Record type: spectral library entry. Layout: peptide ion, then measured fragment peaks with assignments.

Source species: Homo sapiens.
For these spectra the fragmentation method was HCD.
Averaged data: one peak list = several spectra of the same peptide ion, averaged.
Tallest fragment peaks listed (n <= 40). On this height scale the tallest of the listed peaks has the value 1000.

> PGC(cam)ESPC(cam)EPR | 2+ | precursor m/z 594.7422
BEGIN PEAKS
127.09 [125] a2
133.04 [211] Imm-C(cam)
155.08 [258] b2
172.11 [47]
175.12 [116] y1
199.07 [38]
218.06 [94] int. GC(cam)
224.10 [72]
255.15 [130] y2-NH3
258.09 [45] int. PC(cam)
262.09 [68] int. C(cam)E-CO
272.17 [926] y2
287.12 [222] a3
290.08 [134] int. C(cam)E
315.11 [414] b3
329.65 [51] y5^2
335.13 [37]
347.10 [47] int. GC(cam)E
353.15 [102]
377.11 [90] int. C(cam)ES
387.13 [111] int. PC(cam)E
401.21 [52] y3
416.16 [76] a4
444.15 [178] b4
474.17 [38] int. C(cam)ESP
513.18 [71] b5-H2O
531.19 [125] b5
561.25 [86] y4
585.74 [46] prec-H2O^2
641.27 [71] y5-NH3
658.30 [1000] y5
694.34 [102]
745.33 [931] y6
856.36 [92] y7-H2O
874.37 [461] y7
917.31 [55] b8
1034.40 [323] y8
1073.41 [36] y9-H2O
1074.41 [39] y9-H2O+i
1091.43 [891] y9
END PEAKS
Match probability: 99%